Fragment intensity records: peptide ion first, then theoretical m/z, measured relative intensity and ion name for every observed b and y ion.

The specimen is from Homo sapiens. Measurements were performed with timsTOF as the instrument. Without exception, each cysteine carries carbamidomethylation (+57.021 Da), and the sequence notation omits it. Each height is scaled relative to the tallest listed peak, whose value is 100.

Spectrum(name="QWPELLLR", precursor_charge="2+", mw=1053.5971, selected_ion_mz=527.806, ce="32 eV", mz=[288.203, 401.287, 514.371, 643.414, 740.466, 926.546], intensity=[12, 9, 28, 37, 100, 14], annotation=["y2+", "y3+", "y4+", "y5+", "y6+", "y7+"])

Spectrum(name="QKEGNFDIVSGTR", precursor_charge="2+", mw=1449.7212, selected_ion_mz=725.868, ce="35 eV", mz=[420.220, 519.289, 557.268, 632.373, 704.336, 747.400, 894.468, 1065.532, 1194.575], intensity=[14, 100, 33, 39, 37, 23, 15, 17, 16], annotation=["y4+", "y5+", "b5+", "y6+", "b6+", "y7+", "y8+", "y10+", "y11+"])

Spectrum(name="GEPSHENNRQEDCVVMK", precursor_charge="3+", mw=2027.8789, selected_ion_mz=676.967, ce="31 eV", mz=[371.156, 377.222, 476.290, 639.777, 696.822, 697.290, 761.343, 826.840, 873.388, 876.374, 880.390, 921.915, 941.894, 986.436, 1008.449], intensity=[88, 49, 40, 64, 44, 52, 100, 60, 32, 96, 45, 95, 64, 67, 27], annotation=["b4+", "y3+", "y4+", "b11++", "y11++", "b12++", "y12++", "b14++", "y14++", "b15++", "y7+", "y15++", "b16++", "y16++", "y8+"])

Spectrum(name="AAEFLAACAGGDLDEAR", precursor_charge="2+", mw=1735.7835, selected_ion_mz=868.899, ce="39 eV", mz=[375.199, 419.193, 490.226, 532.277, 603.310, 603.314, 674.351, 718.337, 775.358, 832.380, 834.381, 903.417, 905.419, 962.440, 1019.461, 1063.447, 1134.484, 1134.488, 1205.521, 1318.606, 1362.599, 1491.642, 1562.679], intensity=[57, 47, 72, 68, 71, 70, 46, 21, 54, 70, 38, 49, 43, 40, 23, 100, 32, 80, 91, 34, 29, 29, 18], annotation=["y3+", "b4+", "y4+", "b5+", "y5+", "b6+", "b7+", "y6+", "y7+", "y8+", "b8+", "y9+", "b9+", "b10+", "b11+", "y10+", "y11+", "b12+", "y12+", "y13+", "b14+", "b15+", "b16+"])

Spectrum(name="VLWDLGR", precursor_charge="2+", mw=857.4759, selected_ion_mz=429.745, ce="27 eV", mz=[213.160, 232.140, 399.239, 460.251, 646.331, 759.415], intensity=[11, 20, 5, 26, 100, 17], annotation=["b2+", "y2+", "b3+", "y4+", "y5+", "y6+"])